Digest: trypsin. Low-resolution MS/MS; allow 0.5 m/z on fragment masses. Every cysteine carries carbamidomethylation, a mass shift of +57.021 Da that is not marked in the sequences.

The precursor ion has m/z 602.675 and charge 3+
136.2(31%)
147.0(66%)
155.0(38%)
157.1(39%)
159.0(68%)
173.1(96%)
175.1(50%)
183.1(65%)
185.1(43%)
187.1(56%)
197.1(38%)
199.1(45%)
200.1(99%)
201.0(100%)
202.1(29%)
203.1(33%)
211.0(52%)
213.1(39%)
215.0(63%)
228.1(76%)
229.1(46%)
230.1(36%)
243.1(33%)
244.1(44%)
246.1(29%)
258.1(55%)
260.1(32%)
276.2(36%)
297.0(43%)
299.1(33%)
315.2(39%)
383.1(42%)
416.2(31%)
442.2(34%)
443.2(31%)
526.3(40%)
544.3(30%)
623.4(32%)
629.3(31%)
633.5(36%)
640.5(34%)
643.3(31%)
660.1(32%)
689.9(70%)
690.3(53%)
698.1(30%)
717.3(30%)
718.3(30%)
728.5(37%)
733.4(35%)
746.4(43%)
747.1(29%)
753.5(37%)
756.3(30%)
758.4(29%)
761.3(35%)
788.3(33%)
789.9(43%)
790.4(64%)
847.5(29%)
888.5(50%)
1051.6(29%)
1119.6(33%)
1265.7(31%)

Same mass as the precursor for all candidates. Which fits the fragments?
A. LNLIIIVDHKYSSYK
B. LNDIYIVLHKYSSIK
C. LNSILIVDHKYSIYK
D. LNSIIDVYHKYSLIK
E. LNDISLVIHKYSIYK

D
Matched fragment ions of the b and y series: 5 for A, 5 for B, 9 for C, 15 for D and 5 for E.

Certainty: 99%
Annotation: 200.1 = a2; 228.1 = b2; 689.9 = y11++; 147.0 = y1; 790.4 = y13++; 888.5 = y7; 746.4 = y12++; 297.0 = y7+++ or b3-H2O; 526.3 = y8++; 315.2 = b3; 633.5 = y10++; 623.4 = y5; 260.1 = y2; 136.2 = imm Y; 1265.7 = y10; 717.3 = b12++; 1051.6 = y8